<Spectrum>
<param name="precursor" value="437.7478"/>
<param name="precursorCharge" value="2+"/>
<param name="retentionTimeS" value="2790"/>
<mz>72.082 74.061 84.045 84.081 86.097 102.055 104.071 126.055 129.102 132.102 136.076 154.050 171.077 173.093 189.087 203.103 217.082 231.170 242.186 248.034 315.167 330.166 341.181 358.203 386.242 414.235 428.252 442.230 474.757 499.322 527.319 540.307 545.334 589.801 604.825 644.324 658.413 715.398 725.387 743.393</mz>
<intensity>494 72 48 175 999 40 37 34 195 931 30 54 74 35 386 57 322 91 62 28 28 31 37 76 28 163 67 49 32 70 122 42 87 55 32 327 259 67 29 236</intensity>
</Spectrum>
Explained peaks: 132.10 = y1 | 231.17 = y2 | 545.33 = y5 | 658.41 = y6 | 217.08 = b2 | 330.17 = b3 | 644.32 = b6 | 743.39 = b7 | 527.32 = y5-H2O | 725.39 = b7-H2O | 189.09 = a2 | 715.40 = a7 | 242.19 = int. IK | 315.17 = int. KGE | 414.24 = int. KGEV | 428.25 = int. EIKG | 72.08 = immonium V | 84.05 = immonium E-H2O | 84.08 = immonium K-NH3 | 86.10 = immonium L/I | 102.06 = immonium E
Potential peptides: {"SEIKGEVL": "95%"}
Chemical formula: C38H67N9O14 | Precursor mass error: +0.3 ppm | Backbone bonds with an ion: 4 of 7 | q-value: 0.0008 | Protein's organism: Homo sapiens | Order not fixed by the main ion series: S1-E2, K4-E6

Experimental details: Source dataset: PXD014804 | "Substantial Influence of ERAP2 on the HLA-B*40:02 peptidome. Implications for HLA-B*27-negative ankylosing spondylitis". This sample is of Homo sapiens origin. Conditions of this sample: strain: HMy2.C1R transfected with HLA-B*40:02; material: B lymphoblastoid cells; extract: HLA class I-bound peptides (W6/32 immunoaffinity, acid elution). No digest: the peptides were measured without adding a protease. Mass spectrometer Q Exactive, fragmentation HCD.